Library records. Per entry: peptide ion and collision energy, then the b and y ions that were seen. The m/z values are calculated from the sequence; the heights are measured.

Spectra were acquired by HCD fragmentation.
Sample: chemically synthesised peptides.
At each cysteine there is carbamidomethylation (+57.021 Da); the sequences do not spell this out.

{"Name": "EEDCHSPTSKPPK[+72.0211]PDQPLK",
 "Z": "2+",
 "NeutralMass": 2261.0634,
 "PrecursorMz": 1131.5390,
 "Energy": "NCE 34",
 "m_z": [357.250, 485.308, 697.388, 1091.609, 1504.837],
 "ab": [386, 181, 563, 1000, 303],
 "label": ["y(3)", "y(4)", "y(6)", "y(9)", "y(13)"]}

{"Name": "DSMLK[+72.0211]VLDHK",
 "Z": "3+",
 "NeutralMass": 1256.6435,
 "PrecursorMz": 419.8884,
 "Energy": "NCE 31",
 "m_z": [142.589, 147.113, 203.066, 256.645, 284.172, 306.179, 334.107, 399.199, 406.237, 447.191, 462.779, 512.283, 528.299, 571.816, 611.351, 647.307, 811.467, 859.459, 924.551],
 "ab": [75, 396, 492, 31, 757, 8, 162, 507, 379, 91, 818, 716, 388, 116, 1000, 48, 644, 16, 152],
 "label": ["y(2)^2+", "y(1)", "b(2)", "y(4)^2+", "y(2)", "y(5)^2+", "b(3)", "y(3)", "y(6)^2+", "b(4)", "y(7)^2+", "y(4)", "y(8)^2+", "y(9)^2+", "y(5)", "b(5)", "y(6)", "b(7)", "y(7)"]}

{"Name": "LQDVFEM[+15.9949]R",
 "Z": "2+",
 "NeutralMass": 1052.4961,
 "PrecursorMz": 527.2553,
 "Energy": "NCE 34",
 "m_z": [175.119, 242.150, 299.636, 322.154, 349.171, 357.177, 451.197, 456.245, 598.265, 697.334, 812.361, 940.419],
 "ab": [606, 470, 48, 269, 30, 404, 198, 102, 544, 309, 1000, 126],
 "label": ["y(1)", "b(2)", "y(4)^2+", "y(2)", "y(5)^2+", "b(3)", "y(3)", "b(4)", "y(4)", "y(5)", "y(6)", "y(7)"]}

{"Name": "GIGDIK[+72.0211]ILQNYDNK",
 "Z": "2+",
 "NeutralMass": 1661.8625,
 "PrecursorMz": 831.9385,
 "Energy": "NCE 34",
 "m_z": [147.113, 171.113, 228.134, 261.156, 343.161, 376.183, 456.245, 539.246, 653.289, 656.361, 769.445, 781.348, 894.432, 1007.516, 1207.632, 1320.716, 1435.743, 1492.764],
 "ab": [377, 511, 256, 475, 643, 279, 208, 336, 568, 202, 68, 366, 1000, 886, 770, 128, 48, 221],
 "label": ["y(1)", "b(2)", "b(3)", "y(2)", "b(4)", "y(3)", "b(5)", "y(4)", "y(5)", "b(6)", "b(7)", "y(6)", "y(7)", "y(8)", "y(9)", "y(10)", "y(11)", "y(12)"]}

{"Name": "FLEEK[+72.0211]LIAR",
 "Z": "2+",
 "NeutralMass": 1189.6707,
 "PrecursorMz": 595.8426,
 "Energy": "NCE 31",
 "m_z": [175.119, 246.156, 261.160, 336.724, 359.240, 390.202, 401.245, 472.324, 508.787, 519.245, 522.308, 672.440, 801.483, 930.525, 1016.566, 1043.609],
 "ab": [1000, 200, 291, 21, 160, 12, 36, 110, 10, 16, 91, 142, 207, 680, 8, 60],
 "label": ["y(1)", "y(2)", "b(2)", "y(5)^2+", "y(3)", "b(3)", "y(6)^2+", "y(4)", "b(8)^2+", "b(4)", "y(8)^2+", "y(5)", "y(6)", "y(7)", "b(8)", "y(8)"]}